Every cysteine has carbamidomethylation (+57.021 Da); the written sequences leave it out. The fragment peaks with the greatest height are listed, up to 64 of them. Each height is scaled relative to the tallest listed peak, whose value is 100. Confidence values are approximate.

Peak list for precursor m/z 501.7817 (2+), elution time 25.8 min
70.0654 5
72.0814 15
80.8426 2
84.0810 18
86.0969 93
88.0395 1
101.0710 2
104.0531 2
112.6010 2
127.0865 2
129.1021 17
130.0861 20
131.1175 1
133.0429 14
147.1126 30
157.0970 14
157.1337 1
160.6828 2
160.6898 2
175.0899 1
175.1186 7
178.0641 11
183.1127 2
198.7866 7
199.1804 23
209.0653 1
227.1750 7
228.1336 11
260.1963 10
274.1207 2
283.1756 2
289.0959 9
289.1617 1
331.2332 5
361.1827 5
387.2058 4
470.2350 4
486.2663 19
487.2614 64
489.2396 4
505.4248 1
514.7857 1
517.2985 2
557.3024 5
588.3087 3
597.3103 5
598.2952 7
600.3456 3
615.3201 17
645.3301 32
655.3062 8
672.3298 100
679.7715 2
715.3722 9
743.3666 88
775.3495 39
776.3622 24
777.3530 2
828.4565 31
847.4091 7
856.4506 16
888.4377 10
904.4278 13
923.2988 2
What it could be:
#1 RLTDADAIK (99%)
Intensity explained: 54%; Protein match: ATP synthase subunit alpha (G4VLJ0); Position in protein: 254-262; Organism: Schistosoma mansoni; Observed mass: 1001.549 Da; Order not shown by the fragments: R1-D4
Fragment annotation:
70.0654 5 ?
72.0814 15 ?
80.8426 2 ?
84.0810 18 imm. K-NH3
86.0969 93 imm. L/I
88.0395 1 imm. D
101.0710 2 ?
104.0531 2 ?
112.6010 2 ?
127.0865 2 ?
129.1021 17 y_1-H2O
130.0861 20 y_1-NH3
131.1175 1 ?
133.0429 14 ?
147.1126 30 y_1
157.0970 14 ?
157.1337 1 ?
160.6828 2 ?
160.6898 2 ?
175.0899 1 ?
175.1186 7 ?
178.0641 11 ?
183.1127 2 ?
198.7866 7 ?
199.1804 23 ?
209.0653 1 ?
227.1750 7 ?
228.1336 11 ?
260.1963 10 y_2
274.1207 2 ?
283.1756 2 ?
289.0959 9 ?
289.1617 1 ?
331.2332 5 y_3
361.1827 5 ?
387.2058 4 ?
470.2350 4 ?
486.2663 19 b_4
487.2614 64 ?
489.2396 4 ?
505.4248 1 ?
514.7857 1 ?
517.2985 2 y_5
557.3024 5 b_5
588.3087 3 ?
597.3103 5 ?
598.2952 7 ?
600.3456 3 ?
615.3201 17 ?
645.3301 32 ?
655.3062 8 b_6-NH3
672.3298 100 b_6
679.7715 2 ?
715.3722 9 a_7
743.3666 88 b_7
775.3495 39 ?
776.3622 24 ?
777.3530 2 ?
828.4565 31 a_8
847.4091 7 ?
856.4506 16 b_8
888.4377 10 ?
904.4278 13 ?
923.2988 2 ?
Likely co-fragmented peptide: VGAMGVQGER, 2+, precursor 502.25. Ions: b_2 157.0970, y_1 175.1186, b_3 228.1336, y_3 361.1827, y_4 489.2396, y_5 588.3087, y_6 645.3301, y_8 847.4091, y_9 904.4278

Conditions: The sample analysed here came from Schistosoma mansoni. Proteins were digested with trypsin. Run on Q Exactive HF.